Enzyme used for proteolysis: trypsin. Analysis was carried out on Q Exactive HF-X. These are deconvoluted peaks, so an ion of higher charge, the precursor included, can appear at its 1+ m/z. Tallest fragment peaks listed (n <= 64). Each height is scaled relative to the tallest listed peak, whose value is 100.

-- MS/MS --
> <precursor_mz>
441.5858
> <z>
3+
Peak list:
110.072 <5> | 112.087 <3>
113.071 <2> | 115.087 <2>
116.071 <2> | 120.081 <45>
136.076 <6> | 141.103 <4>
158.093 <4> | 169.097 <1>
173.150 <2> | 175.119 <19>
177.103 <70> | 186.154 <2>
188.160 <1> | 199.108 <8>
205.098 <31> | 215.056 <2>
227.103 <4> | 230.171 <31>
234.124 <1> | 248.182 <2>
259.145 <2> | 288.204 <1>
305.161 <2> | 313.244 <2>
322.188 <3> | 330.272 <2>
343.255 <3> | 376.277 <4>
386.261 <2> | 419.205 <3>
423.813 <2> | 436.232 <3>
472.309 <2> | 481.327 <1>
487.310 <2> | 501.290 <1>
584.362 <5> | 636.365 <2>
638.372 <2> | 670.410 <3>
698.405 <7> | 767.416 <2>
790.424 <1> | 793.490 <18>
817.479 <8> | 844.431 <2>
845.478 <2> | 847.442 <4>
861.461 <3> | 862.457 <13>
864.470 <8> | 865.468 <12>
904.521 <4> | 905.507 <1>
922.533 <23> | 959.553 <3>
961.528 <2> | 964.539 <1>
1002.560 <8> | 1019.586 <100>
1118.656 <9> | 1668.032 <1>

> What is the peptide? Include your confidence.
GFVPEK(tmt)NFR
Certainty: 99%

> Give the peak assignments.
y1 +R at 175.12; y2 +F at 322.19; y3 +N at 436.23; y4 +K(tmt) at 793.49; y5 +E at 922.53; y6 +P at 1019.59; y7 +V at 1118.66; b2 +GF at 205.10; b7++ at 501.29; y1-NH3 at 158.09; y2-NH3 at 305.16; y3-NH3 at 419.21; y5-H2O at 904.52; y5-NH3 at 905.51; y6-NH3 at 1002.56; a2 at 177.10; internal PE-CO at 199.11; internal PE at 227.10; internal K(tmt)N at 472.31; internal EK(tmt) at 487.31; internal PEK(tmt) at 584.36; internal PEK(tmt)N at 698.41; internal PEK(tmt)NF at 845.48; imm(R-NH3) at 112.09; imm(F) at 120.08; whole tag at 230.17

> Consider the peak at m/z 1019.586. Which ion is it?
Ion: y6. m/z: 1019.586. Corresponds to the last 6 residues (PEKNFR), charge 1+.